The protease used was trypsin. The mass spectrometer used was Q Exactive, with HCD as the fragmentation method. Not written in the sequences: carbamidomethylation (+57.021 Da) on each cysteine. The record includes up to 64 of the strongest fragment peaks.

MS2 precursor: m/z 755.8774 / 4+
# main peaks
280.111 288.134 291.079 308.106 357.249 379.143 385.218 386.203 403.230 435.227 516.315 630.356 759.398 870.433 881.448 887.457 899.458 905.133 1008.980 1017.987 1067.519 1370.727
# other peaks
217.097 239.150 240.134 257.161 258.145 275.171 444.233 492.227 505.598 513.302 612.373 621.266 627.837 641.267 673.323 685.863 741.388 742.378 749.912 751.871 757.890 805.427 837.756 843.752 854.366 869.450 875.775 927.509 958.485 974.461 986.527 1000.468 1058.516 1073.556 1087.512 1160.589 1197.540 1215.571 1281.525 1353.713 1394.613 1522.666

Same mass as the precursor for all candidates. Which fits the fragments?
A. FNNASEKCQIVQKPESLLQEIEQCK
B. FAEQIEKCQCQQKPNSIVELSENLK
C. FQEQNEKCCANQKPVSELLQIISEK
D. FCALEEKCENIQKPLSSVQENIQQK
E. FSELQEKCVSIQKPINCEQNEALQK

Which one? D, FCALEEKCENIQKPLSSVQENIQQK. Matches (b and y ions) = 2 for A, 1 for B, 1 for C, 28 for D and 2 for E.

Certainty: almost certain, 99%
Assignments:
| m/z | ion |
|---|---|
| 887.457 | y(7) |
| 759.398 | y(6) |
| 308.106 | b(2) |
| 905.133 | y(23)(3+) |
| 379.143 | b(3) |
| 630.356 | y(5) |
| 870.433 | y(7)-17 |
| 1370.727 | y(12) |
| 403.230 | y(3) |
| 435.227 | y(7)-18(2+) |
| 280.111 | a(2) |
| 1017.987 | b(17)(2+) |
| 881.448 | y(22)(3+) |
| 1067.519 | b(18)(2+) |
| 385.218 | y(3)-18 |
| 1008.980 | b(17)-18(2+) |
| 516.315 | y(4) |
| 386.203 | y(3)-17 |
| 275.171 | y(2) |
| 444.233 | y(7)(2+) |
| 258.145 | y(2)-17 |
| 257.161 | y(2)-18 |
| 1160.589 | y(10) |
| 741.388 | y(6)-18 |
| 1522.666 | b(12) |
| 492.227 | b(4) |
| 986.527 | y(8) |
| 1394.613 | b(11) |
| 685.863 | y(12)(2+) |
| 1073.556 | y(9) |
| 1058.516 | b(18)-18(2+) |
| 843.752 | y(21)(3+) |
| 1281.525 | b(10) |
| 869.450 | y(7)-18 |
| 805.427 | y(14)-17(2+) |
| 641.267 | b(10)(2+) |
| 974.461 | b(16)(2+) |
| 749.912 | y(13)(2+) |
| 621.266 | b(5) |
| 742.378 | y(6)-17 |
| 927.509 | y(16)(2+) |